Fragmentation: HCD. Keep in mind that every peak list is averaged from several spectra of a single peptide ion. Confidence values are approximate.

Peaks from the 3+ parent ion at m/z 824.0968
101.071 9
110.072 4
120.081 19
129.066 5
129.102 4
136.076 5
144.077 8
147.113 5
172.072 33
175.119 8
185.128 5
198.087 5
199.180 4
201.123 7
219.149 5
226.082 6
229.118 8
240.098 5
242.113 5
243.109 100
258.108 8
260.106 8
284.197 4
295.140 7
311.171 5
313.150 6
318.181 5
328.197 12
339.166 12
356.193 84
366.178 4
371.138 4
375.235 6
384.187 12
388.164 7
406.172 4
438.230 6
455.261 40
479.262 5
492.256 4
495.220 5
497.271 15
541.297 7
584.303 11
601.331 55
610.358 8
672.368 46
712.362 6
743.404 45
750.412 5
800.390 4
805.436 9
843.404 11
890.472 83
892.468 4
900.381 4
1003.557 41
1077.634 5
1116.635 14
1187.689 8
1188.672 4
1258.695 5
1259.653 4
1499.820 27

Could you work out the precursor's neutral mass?
A neutral mass of 2469.269 Da follows from (m/z − 1.00728) × 3.

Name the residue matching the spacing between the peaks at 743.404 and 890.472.
Gap of 147.068 observed, consistent with residue mass 147.068 for phenylalanine (F).

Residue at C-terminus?
Arginine [R].

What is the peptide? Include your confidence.
1. [Carbamyl]-QALVEQMQPGSAALIFAAPEVTR (prob. 99%)

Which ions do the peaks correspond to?
immonium Q (101.071); immonium F (120.081); a1 (144.077); b1 (172.072); y1 (175.119); int(AL) (185.128); int(VT) (201.123); b2-NH3 (226.082); int(VE) (229.118); int(EQ-H2O) (240.098); int(PGS) (242.113); b2 (243.109); int(EQ) (258.108); int(QM) (260.106); int(ALV) (284.197); int(PGSA) (313.150); a3 (328.197); b3-NH3 (339.166); b3 (356.193); y3 (375.235); int(PGSAA) (384.187); int(QMQ) (388.164); b4-NH3 (438.230); b4 (455.261); int(PGSAAL) (497.271); b5 (584.303); y5 (601.331); y6 (672.368); b6 (712.362); y7 (743.404); y15++ (750.412); y16-H2O++ (805.436); b7 (843.404); y8 (890.472); y9 (1003.557); y10 (1116.635); y15 (1499.820)

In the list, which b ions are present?
b1, b2, b3, b4, b5, b6 and b7.

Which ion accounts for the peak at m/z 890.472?
The ion y8 accounts for m/z 890.472: the last 8 residues (FAAPEVTR), charge 1+.

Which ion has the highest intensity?
The ion b2 accounts for m/z 243.109: the first 2 residues (QA), charge 1+.

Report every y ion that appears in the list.
y1, y3, y5, y6, y7, y8, y9, y10 and y15.